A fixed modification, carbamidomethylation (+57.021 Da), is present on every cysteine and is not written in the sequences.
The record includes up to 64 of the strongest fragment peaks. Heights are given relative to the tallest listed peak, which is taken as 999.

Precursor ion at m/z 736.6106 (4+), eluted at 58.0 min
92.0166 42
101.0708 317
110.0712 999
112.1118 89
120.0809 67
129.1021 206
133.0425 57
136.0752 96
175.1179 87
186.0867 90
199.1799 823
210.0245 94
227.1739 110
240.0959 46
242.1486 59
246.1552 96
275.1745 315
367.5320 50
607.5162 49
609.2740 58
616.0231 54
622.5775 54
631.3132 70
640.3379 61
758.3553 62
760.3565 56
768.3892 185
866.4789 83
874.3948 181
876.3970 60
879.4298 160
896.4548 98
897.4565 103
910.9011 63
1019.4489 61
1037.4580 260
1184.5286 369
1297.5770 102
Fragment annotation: 175.1179 is y1 +R, 246.1552 is y2 +A, 631.3132 is y5 +QQE, 760.3565 is y6 +E, 874.3948 is y7 +N, 1037.4580 is y8 +Y, 1184.5286 is y9 +F, 910.9011 is y14(2+), 227.1739 is b2 +LI, 1019.4489 is y8-18, 199.1799 is a2, 186.0867 is internal-QG, 242.1486 is internal-IQ, 640.3379 is internal-PTIRGD, 101.0708 is imm(Q), 110.0712 is imm(H), 120.0809 is imm(F), 133.0425 is imm(C(cam)), 136.0752 is imm(Y)
Shortlist:
#1 LIQGAPTIRGDPECHLFYNEQQEAR isolated at M+1, high, 90%
Modified residues: only the fixed ones
Formula: C127H196N38O41S
Calculated monoisotopic mass: 2941.4141 Da
Intensity explained: 67%
Protein: Insulin-like growth factor-binding protein 2 (IGFBP2, P18065)
Position in protein: 293-317
Species: Homo sapiens
Measured neutral mass: 2942.413 Da (M+1 peak)
Residues whose order the peaks leave open: Q3-D11, P12-L16, Q21-E23

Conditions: Sample organism: Homo sapiens. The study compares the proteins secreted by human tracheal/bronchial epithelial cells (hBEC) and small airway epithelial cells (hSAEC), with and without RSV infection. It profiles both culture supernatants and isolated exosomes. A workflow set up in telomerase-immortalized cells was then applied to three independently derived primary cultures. The peptides come from proteins digested with trypsin. Peptide fragmentation: HCD.